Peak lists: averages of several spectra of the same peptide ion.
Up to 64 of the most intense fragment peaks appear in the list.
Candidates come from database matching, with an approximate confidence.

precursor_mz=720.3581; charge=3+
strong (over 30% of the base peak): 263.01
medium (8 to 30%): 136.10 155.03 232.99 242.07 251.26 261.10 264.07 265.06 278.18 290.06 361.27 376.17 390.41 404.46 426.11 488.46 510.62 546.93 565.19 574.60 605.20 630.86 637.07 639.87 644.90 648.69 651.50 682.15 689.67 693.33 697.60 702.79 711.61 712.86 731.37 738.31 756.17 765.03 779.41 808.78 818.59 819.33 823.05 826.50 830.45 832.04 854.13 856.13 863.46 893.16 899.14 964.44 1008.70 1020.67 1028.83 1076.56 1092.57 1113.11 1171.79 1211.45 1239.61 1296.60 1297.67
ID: FGSTLGHYGVGYGPYVQLPF (highly likely)
Modified residues: none | Explained intensity: 28% | Protein: Intermembrane phospholipid transport system lipoprotein MlaA (mlaA, P76506) | Position in protein: 133-152 | Species: Escherichia coli | Order taken from the database: F1-V10, Y12-G13, Y15-Q17, P19-F20
Peak assignments:
263.01 → y2
376.17 → y3
863.46 → y7
510.62 → b10++
1076.56 → b11
648.69 → b13++
697.60 → b14++
639.87 → b13-H2O++ or y12-H2O++
1239.61 → y11 or b12
1296.60 → y12 or b13
136.10 → imm. Y

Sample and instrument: The origin of the sample is Escherichia coli. How were the ions fragmented? By HCD. Fragment m/z values are accurate only to about 0.5.